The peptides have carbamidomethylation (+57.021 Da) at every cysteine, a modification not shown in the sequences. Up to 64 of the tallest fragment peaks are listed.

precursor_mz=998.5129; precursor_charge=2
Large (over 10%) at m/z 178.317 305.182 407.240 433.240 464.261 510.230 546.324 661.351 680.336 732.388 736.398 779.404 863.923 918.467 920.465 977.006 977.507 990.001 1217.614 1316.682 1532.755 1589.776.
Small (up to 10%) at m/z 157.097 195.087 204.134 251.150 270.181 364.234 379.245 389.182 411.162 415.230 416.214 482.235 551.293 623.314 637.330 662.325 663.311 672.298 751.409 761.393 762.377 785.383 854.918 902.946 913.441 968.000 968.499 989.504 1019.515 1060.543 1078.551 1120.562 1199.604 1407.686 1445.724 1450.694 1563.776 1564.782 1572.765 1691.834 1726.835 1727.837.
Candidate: [Carbamyl]-LLHGSEVPTTWADLQTGK 90%
Mods: carbamylation on the N-terminus | Molecular formula: C88H138N24O29 | Monoisotopic mass: 1995.0062 Da | Precursor error: +2.5 ppm | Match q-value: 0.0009 | Measured neutral mass: 1995.011 Da | Order not shown by the fragments: G17-K18
Fragment assignments: 157.097: b1+, 195.087: int HG, 204.134: y2+, 251.150: int LH, 270.181: b2+, 305.182: y3+, 379.245: a3+, 389.182: int TTW, 407.240: b3+, 411.162: int HGSE, 415.230: y4-H2O+, 416.214: y4-NH3+, 433.240: y4+, 464.261: b4+, 546.324: y5+, 551.293: b5+, 661.351: y6+, 662.325: b6-H2O+, 672.298: int PTTWAD, 680.336: b6+, 732.388: y7+, 751.409: a7+, 761.393: b7-H2O+, 779.404: b7+, 854.918: y16-H2O++, 863.923: y16++, 918.467: y8+, 920.465: y17++, 977.507: b9+, 989.504: prec-H2O++, 990.001: prec-NH3++, 1019.515: y9+, 1060.543: b10-H2O+, 1078.551: b10+, 1120.562: y10+, 1199.604: y11-H2O+, 1217.614: y11+, 1316.682: y12+, 1445.724: y13+, 1450.694: b13+, 1532.755: y14+, 1563.776: b14+, 1564.782: b14+ 13C, 1572.765: y15-NH3+, 1589.776: y15+, 1691.834: b15+, 1726.835: y16+, 1727.837: y16+ 13C

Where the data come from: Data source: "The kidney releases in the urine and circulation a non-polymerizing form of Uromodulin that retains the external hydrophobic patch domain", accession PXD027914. Protease: trypsin. Peptides were fragmented with HCD.